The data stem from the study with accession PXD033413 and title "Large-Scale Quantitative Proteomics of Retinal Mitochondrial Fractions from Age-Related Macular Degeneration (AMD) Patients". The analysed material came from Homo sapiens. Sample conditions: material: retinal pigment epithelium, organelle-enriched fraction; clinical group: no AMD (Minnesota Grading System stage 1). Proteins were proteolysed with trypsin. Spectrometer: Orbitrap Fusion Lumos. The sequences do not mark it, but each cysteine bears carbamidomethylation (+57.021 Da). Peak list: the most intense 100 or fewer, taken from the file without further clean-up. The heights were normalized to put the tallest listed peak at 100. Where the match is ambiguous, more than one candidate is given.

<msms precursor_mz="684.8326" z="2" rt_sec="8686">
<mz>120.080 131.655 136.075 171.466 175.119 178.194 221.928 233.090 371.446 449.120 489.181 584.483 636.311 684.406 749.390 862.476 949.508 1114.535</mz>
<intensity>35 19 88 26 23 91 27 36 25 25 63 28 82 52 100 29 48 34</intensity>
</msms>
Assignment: GTPMHPKERCR
Est. probability: 0.60
Precursor neutral mass: 1367.651 Da
Annotated peaks:
  175.119 y1
  749.390 b7